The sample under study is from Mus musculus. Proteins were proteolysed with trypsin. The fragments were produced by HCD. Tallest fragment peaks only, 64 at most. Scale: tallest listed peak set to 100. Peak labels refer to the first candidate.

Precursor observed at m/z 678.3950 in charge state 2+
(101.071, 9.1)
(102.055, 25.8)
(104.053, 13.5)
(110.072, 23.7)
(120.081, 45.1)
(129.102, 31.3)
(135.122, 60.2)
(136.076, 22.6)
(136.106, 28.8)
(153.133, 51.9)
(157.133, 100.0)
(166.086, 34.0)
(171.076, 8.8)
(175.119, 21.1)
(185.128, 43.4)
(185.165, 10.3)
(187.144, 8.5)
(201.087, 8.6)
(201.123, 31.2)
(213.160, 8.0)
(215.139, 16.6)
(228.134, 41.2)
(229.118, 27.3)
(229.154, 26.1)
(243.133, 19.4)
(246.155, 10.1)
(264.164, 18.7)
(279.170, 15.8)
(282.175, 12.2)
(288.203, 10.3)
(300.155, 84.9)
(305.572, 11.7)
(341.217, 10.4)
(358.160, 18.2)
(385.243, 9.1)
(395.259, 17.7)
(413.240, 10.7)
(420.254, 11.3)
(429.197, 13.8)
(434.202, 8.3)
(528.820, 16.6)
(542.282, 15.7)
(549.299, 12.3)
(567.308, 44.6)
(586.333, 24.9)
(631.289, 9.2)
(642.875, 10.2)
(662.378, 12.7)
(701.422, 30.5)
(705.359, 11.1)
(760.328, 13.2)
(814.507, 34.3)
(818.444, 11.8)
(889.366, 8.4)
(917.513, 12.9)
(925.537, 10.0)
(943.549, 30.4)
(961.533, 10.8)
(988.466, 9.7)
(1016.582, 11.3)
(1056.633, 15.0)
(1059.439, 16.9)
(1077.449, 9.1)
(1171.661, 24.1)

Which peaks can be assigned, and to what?
102.055  imm. E
135.122  y1-H2O
136.106  y1-NH3
153.133  y1
157.133  a2
185.128  b2
201.123  int. LD-CO
215.139  int. LE-CO
229.118  int. LD
243.133  int. LE
264.164  y2-H2O
282.175  y2
300.155  b3
358.160  int. DLE
385.243  a4
395.259  y3
413.240  b4
420.254  int. LK(+6)GD
528.820  y9++
542.282  b5
549.299  y5-H2O
567.308  y5
586.333  y10++
642.875  y11++
701.422  y6
814.507  y7
925.537  y8-H2O
943.549  y8
961.533  b9
1056.633  y9
1171.661  y10

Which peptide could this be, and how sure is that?
ALDLELK(+6)GDIEK(+6) - very strong, 99%